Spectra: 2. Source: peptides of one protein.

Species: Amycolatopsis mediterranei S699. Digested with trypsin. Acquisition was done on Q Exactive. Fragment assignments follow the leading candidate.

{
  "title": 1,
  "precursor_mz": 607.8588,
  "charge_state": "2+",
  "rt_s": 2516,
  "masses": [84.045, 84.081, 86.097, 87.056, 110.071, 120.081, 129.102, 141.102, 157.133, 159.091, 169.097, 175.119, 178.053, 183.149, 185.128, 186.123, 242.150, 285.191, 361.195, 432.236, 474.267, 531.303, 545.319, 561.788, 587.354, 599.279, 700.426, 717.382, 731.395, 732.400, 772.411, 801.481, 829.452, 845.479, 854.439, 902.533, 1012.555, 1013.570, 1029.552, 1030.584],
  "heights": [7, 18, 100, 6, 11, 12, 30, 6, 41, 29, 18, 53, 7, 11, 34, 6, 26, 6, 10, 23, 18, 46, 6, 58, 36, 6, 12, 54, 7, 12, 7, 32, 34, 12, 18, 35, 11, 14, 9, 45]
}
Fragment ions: 175.119 -> y1 +R, 474.267 -> y4 +AID, 587.354 -> y5 +I, 801.481 -> y7 +TI, 902.533 -> y8 +T, 1030.584 -> y10 +GA, 185.128 -> b2 +LA, 242.150 -> b3 +G, 1013.570 -> y10-17, 157.133 -> a2, 86.097 -> imm(L/I)
Top candidate: LAGATTIIAIDR
Confidence in the match: 99%
Close rivals: none

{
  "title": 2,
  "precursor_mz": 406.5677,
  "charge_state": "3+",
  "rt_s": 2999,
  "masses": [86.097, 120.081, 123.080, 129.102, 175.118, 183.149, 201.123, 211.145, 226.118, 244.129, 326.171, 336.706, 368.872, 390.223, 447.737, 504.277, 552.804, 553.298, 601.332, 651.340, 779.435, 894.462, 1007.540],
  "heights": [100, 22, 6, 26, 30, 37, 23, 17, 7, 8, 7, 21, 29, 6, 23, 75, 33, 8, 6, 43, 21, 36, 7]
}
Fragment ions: 175.118 -> y1 +R, 504.277 -> y4 +VTE, 651.340 -> y5 +F, 326.171 -> y5^2, 779.435 -> y6 +K, 390.223 -> y6^2, 894.462 -> y7 +D, 447.737 -> y7^2, 1007.540 -> y8 +L, 552.804 -> y9^2 +P, 368.872 -> y9^3, 211.145 -> b2 +LP, 244.129 -> y4-17^2, 183.149 -> a2, 201.123 -> VT internal, 601.332 -> PLDKF internal, 86.097 -> imm(L/I), 120.081 -> imm(F)
Top candidate: LPLDKFVTER
Confidence in the match: 99%
Close rivals: none

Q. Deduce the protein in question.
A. Zn-dependent alcohol dehydrogenase class III (RAM_43205, A0A9R0P689).

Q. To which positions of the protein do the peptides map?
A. LAGATTIIAIDR (201-212), LPLDKFVTER (331-340).

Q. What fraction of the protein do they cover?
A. Covered: 22 of 365 residues = 6%.